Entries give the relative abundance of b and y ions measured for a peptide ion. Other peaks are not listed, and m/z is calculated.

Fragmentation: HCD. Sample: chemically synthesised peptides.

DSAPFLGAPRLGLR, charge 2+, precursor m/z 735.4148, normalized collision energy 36
175.119 280 y1
203.066 80 b2
274.103 31 b3
345.224 26 y3
371.156 76 b4
391.753 26 y7++
420.264 49 y8++
458.309 37 y4
476.806 42 y9++
518.225 13 b5
550.340 10 y10++
598.867 557 y11++
634.385 118 y12++
677.901 999 y13++
711.462 48 y6
782.500 9 y7
839.521 132 y8
952.605 50 y9
1099.673 35 y10
1196.726 58 y11
1295.711 50 b13

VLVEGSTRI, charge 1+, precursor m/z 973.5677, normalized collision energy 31
213.160 237 b2
288.203 71 y2
312.228 103 b3
389.251 80 y3
441.271 45 b4
498.292 47 b5
533.304 999 y5
662.347 53 y6
842.473 346 b8

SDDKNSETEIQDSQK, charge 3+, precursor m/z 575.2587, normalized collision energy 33
147.113 256 y1
203.066 377 b2
275.171 108 y2
303.148 58 y5++
318.093 67 b3
324.135 23 b6++
359.690 138 y6++
362.203 389 y3
388.656 49 b7++
439.180 76 b8++
446.188 90 b4
474.735 17 y8++
477.230 610 y4
503.702 20 b9++
560.231 176 b5
605.289 999 y5
624.273 46 b11++
647.263 160 b6
703.842 31 y12++
718.373 962 y6
761.355 85 y13++
776.306 314 b7
818.868 28 y14++
847.416 352 y7
877.353 108 b8
948.463 327 y8
1006.396 315 b9
1119.480 29 b10
1278.581 24 y11

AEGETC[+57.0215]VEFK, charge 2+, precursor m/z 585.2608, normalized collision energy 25
147.113 41 y1
201.087 470 b2
258.108 60 b3
294.181 101 y2
387.151 57 b4
423.224 72 y3
456.710 10 y7++
485.221 16 y8++
488.199 11 b5
522.292 21 y4
549.742 71 y9++
682.323 113 y5
783.371 290 y6
876.340 11 b8
912.413 59 y7
969.435 999 y8
1098.477 20 y9

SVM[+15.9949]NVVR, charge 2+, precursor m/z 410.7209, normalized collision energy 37
175.119 830 y1
187.108 999 b2
274.187 323 y2
373.256 204 y3
487.299 490 y4
634.334 366 y5

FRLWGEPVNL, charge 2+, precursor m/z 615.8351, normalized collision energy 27
132.102 68 y1
246.145 539 y2
304.177 49 b2
330.684 2 b5++
345.213 14 y3
395.206 47 b6++
417.261 42 b3
442.266 360 y4
443.732 357 b7++
493.266 77 b8++
550.288 138 b9++
571.309 7 y5
603.340 153 b4
628.330 8 y6
660.362 49 b5
789.404 999 b6
814.409 7 y7
886.457 31 b7
927.493 12 y8
985.525 812 b8
1099.568 114 b9

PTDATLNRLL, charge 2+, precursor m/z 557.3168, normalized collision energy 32
132.102 25 y1
199.108 232 b2
245.186 16 y2
314.135 247 b3
385.172 91 b4
401.287 36 y3
435.227 115 b8++
486.219 31 b5
491.769 51 b9++
515.330 165 y4
628.414 261 y5
729.462 421 y6
800.499 557 y7
869.448 20 b8
915.526 999 y8
982.532 31 b9
1016.573 945 y9

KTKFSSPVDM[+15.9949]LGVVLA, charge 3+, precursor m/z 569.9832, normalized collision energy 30
203.139 439 y2
230.150 19 b2
302.207 23 y3
358.245 12 b3
438.253 7 b8++
495.766 17 b9++
505.313 15 b4
569.284 117 b10++
592.345 19 b5
625.826 87 b11++
654.337 482 b12++
679.377 42 b6
703.871 999 b13++
739.900 102 y14++
753.405 578 b14++
776.430 6 b7
809.947 52 b15++
875.499 25 b8
990.525 23 b9
1137.561 11 b10
1250.645 4 b11
1307.666 7 b12
1406.735 7 b13